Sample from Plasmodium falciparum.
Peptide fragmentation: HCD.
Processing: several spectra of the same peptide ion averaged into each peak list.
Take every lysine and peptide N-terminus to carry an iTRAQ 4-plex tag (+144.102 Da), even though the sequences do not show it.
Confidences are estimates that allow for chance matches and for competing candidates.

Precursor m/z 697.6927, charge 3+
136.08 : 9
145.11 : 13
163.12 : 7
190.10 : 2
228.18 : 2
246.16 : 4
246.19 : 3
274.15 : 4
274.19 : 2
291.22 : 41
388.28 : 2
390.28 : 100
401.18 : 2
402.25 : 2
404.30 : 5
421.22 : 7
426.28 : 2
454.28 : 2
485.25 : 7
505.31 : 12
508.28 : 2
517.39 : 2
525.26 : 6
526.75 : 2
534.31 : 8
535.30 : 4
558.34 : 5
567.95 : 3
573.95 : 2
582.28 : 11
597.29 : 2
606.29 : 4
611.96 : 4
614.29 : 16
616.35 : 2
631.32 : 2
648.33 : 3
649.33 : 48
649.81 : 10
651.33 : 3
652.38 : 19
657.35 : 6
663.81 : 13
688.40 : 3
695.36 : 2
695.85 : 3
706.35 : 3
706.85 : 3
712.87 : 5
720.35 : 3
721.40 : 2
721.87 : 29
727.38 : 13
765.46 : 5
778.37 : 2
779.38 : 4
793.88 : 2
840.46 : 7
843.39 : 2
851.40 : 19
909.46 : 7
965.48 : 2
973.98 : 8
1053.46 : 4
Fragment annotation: 136.08 (Imm-Y) | 145.11 (cleaved tag) | 246.16 (a1+) | 274.15 (b1+) | 274.19 (y1-NH3+) | 291.22 (y1+) | 390.28 (y2+) | 401.18 (internal DER) | 421.22 (b2+) | 505.31 (y3+) | 525.26 (b7++) | 534.31 (b3+) | 535.30 (b3+ M+1) | 582.28 (b8++) | 631.32 (b4-H2O+) | 649.33 (b4+) | 652.38 (y4+) | 657.35 (y9++) | 663.81 (b9++) | 712.87 (y10-H2O++) | 720.35 (b10++) | 721.87 (y10++) | 765.46 (y5+) | 778.37 (b5+) | 779.38 (y11++) | 793.88 (b11++) | 851.40 (b12++) | 909.46 (y13++)
Candidate sequences:
  EFIDERDNYIFDVK (confident, 99%)
Calculated monoisotopic mass: 2090.0564 Da
Cleavages seen: 12 of 13